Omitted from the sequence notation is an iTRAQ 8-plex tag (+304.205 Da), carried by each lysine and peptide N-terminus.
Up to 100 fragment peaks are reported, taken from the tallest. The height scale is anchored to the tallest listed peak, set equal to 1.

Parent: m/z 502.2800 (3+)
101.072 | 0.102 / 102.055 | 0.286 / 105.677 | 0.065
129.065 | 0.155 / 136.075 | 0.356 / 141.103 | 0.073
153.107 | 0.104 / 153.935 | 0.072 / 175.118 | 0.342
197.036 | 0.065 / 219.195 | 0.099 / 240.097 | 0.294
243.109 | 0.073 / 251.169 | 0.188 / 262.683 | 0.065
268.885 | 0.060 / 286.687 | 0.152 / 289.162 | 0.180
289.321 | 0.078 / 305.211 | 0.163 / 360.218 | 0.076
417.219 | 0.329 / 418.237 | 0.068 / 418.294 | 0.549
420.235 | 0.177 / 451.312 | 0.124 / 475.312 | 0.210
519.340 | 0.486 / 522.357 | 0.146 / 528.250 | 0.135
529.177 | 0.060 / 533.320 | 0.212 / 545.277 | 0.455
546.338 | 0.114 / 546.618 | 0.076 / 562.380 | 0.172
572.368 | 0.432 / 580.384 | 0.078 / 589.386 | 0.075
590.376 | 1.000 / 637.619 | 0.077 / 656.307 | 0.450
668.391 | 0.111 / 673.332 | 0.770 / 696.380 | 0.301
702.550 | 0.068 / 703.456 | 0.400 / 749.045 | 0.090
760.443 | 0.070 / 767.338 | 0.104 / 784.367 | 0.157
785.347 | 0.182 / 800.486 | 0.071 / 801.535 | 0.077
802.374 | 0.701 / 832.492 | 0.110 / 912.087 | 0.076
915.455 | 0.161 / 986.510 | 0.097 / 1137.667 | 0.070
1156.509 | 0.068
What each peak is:
102.055 → imm. E
175.118 → y1
243.109 → internal QN
289.162 → y2
305.211 → tag ion
417.219 → y3
418.294 → b1
519.340 → b2
528.250 → y4-17
545.277 → y4
562.380 → a3
572.368 → b3-18
590.376 → b3
656.307 → y5-17
673.332 → y5
703.456 → b4
784.367 → y6-18
785.347 → y6-17
802.374 → y6
832.492 → b5
915.455 → y7
Leading candidate: LTALEQQQNR (99%)
Theoretical neutral mass: 1503.8312 Da; Backbone bonds with an ion: 9 of 9; Precursor neutral mass: 1503.818 Da; Order not fixed by the main ion series: none

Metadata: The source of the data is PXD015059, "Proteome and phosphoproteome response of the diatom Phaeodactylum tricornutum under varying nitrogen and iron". The analysed material came from Phaeodactylum tricornutum. Experimental condition: material: cells. The proteins had been digested by trypsin. Spectrometer: LTQ Orbitrap Velos.